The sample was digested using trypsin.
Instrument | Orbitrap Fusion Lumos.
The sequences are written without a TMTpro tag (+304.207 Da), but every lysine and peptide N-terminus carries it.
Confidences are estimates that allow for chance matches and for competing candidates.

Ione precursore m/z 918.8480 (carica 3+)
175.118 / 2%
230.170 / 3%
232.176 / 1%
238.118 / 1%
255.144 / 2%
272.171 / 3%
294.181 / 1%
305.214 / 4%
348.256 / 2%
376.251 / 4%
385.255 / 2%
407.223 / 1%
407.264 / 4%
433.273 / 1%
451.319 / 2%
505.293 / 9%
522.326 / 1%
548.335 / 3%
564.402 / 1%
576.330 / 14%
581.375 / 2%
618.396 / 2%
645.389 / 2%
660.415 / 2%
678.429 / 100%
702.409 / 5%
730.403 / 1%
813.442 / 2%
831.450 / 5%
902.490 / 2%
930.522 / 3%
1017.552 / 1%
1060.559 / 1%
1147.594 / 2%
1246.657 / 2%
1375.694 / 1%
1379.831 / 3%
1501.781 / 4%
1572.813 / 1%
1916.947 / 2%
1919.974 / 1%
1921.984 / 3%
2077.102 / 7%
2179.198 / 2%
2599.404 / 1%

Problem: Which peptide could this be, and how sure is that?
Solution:
  AEAPGTVSSAAEGPKDPPVLPR (99%)

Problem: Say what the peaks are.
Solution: y1 (175.118); y2 (272.171); y3 (385.255); y5 (581.375); y6 (678.429); y10 (1379.831); y19 (2179.198); b1 (376.251); b2 (505.293); b3 (576.330); b5 (730.403); b6 (831.450); b7 (930.522); b8 (1017.552); b11 (1246.657); b12 (1375.694); b16 (2077.102); y2-NH3 (255.144); b6-H2O (813.442); a1 (348.256); a3 (548.335); a5 (702.409); internal PPV (294.181); internal PPVL (407.264); internal PKD (645.389); intact tag (305.214)

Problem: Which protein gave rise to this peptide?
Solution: NudC domain-containing protein 3 (Nudcd3, Q8R1N4), residues 151 to 172.

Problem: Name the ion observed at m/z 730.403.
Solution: The peak at m/z 730.403 is b5: the first 5 residues (AEAPG), charge 1+.

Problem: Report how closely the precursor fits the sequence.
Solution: The calculated m/z equals 918.8476; accordingly, the error equals +0.5 ppm.